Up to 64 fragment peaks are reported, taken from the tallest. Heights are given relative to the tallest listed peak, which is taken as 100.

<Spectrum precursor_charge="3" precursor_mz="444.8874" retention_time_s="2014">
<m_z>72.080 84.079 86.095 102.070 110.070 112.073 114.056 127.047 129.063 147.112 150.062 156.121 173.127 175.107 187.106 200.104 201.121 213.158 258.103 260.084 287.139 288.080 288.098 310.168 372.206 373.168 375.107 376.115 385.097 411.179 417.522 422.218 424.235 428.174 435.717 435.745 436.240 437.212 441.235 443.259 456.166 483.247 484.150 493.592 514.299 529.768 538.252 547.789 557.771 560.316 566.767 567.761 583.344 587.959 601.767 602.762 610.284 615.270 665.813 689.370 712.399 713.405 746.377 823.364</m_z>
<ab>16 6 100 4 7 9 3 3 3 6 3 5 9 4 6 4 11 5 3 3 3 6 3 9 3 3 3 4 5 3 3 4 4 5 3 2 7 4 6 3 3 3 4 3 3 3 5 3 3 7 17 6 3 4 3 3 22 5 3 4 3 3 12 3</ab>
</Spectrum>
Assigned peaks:
147.112,y(1)
560.316,y(4)
689.370,y(5)
746.377,y(6)
538.252,y(9)(2+)
566.767,y(10)(2+)
610.284,y(11)(2+)
201.121,b(2)
373.168,b(4)
557.771,y(10)-H2O(2+)
601.767,y(11)-NH3(2+)
173.127,a(2)
260.084,internal SGD
288.080,internal GDD
437.212,internal GELH
72.080,immonium V
84.079,immonium K-NH3
86.095,immonium L/I
110.070,immonium H
What it could be:
1) LSGDDVGELHYK | firm
Modified residues: none
Precursor mass error: +3.5 ppm
Matched intensity: 58%
Backbone bonds with an ion: 8 of 11
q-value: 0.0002
Source protein: Proteasome subunit beta (L484_005460, W9S0E7)
Location: 242-253

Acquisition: The sample is from Morus alba. Conditions of this sample: material: suspension culture cells; extract: total protein, phenol extraction, tryptic digest. Digestion of the proteins employed trypsin. Mass spectrometer 6550 iFunnel Q-TOF LC/MS, fragmentation CID.